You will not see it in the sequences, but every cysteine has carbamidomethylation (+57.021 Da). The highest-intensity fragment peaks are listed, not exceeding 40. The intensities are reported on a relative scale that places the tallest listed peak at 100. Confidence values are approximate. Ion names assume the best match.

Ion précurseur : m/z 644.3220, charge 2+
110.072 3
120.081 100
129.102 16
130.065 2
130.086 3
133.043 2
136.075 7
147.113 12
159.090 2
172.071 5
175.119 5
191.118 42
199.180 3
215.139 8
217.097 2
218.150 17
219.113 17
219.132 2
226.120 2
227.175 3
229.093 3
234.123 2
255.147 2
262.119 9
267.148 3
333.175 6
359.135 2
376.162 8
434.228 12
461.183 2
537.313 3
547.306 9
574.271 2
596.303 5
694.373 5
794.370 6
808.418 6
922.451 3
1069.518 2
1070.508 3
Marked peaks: 147.113 (y1 +K) | 218.150 (y2 +A) | 333.175 (y3 +D) | 434.228 (y4 +T) | 547.306 (y5 +L) | 694.373 (y6 +F) | 808.418 (y7 +N) | 922.451 (y8 +N) | 1069.518 (y9 +F) | 219.113 (b2 +AF) | 1070.508 (b9) | 129.102 (y1-H2O) | 130.086 (y1-NH3) | 191.118 (a2) | 215.139 (internal LT) | 229.093 (internal NN) | 234.123 (internal FN-CO) | 262.119 (internal FN) | 376.162 (internal FNN) | 120.081 (Imm-F)
Candidate sequences:
  AFFNNFLTDAK 99%
Modifications: none | Chemical formula: C61H86N14O17 | Precursor error: -0.1 ppm | Intensity explained: 82% | Bond coverage: 9 of 10 | Taxon: Homo sapiens | Neutral mass: 1286.629 Da

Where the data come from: The material is from Homo sapiens. Recorded for this sample: material: lung tissue; clinical group: lung squamous cell carcinoma tumor; method: label-free LC-MS/MS, Q Exactive, basic reversed-phase fractionation; fraction: bRPLC fraction 11. Tandem mass spectra were obtained by HCD.